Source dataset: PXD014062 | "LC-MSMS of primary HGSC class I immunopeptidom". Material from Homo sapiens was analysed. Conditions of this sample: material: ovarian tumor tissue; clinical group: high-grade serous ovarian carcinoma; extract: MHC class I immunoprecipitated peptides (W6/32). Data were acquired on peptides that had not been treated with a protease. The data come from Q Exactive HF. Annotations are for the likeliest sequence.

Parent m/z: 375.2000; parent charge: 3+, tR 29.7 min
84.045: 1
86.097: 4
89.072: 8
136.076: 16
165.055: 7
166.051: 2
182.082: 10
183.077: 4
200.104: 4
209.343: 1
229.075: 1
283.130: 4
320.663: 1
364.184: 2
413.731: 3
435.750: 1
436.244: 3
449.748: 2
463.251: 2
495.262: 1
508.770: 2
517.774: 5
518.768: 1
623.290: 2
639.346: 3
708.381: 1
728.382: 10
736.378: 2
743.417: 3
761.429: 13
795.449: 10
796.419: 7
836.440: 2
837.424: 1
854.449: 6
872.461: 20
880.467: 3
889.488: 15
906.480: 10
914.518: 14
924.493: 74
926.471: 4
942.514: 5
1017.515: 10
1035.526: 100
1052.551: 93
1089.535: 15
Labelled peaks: 1035.526 [y_8-NH3], 1052.551 [y_8], 924.493 [y_7], 136.076 [immonium Y], 914.518 [a_8], 906.480 [y_7-H2O], 182.082 [y_1], 795.449 [y_6], 728.382 [b_6], 517.774 [y_8-H2O++], 942.514 [b_8], 200.104 [b_2], 86.097 [immonium L/I], 283.130 [y_2], 183.077 [b_2-NH3], 639.346 [y_5], 463.251 [b_8-NH3++], 84.045 [immonium E-H2O]
Matches:
1. AQERSRLTY (prob. 0.99)
Mods: none | Error: +0.0 ppm | Explained intensity: 72% | Backbone bonds with an ion: 7 of 8 | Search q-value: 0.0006 | Order taken from the database: S5-R6